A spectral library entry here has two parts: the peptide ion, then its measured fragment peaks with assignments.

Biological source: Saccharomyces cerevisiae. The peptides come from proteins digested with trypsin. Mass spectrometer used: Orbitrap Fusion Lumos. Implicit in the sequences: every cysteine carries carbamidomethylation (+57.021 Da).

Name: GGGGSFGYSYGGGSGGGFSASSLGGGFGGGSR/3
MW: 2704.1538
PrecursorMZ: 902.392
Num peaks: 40
173.128 29
175.119 31 y1
178.276 93
298.114 31 b5-H2O
316.125 32 b5
331.140 24
376.194 44 y4
433.215 117 y5
445.183 56 b6-H2O
463.193 33 b6
502.204 41 b7-H2O
520.215 24 b7
577.236 27
580.284 71 y6
637.305 106 y7
647.257 28
655.283 30 a8
665.268 104 b8-H2O
683.278 63 b8
694.327 294 y8
751.348 999 y9
752.301 37 b9-H2O
770.310 32 b9
827.331 26
864.432 225 y10
897.355 32
915.364 43 b10-H2O
933.374 33 b10
951.464 198 y11
972.384 26 b11-H2O
1002.474 30
1020.485 23 y12-H2O
1038.496 251 y12
1047.416 23 b12
1109.533 113 y13
1196.565 139 y14
1344.524 35 b17-H2O
1345.528 36 b17-H2O isotope
1362.535 66 b17
1509.605 25 b18
Confidence: 0.99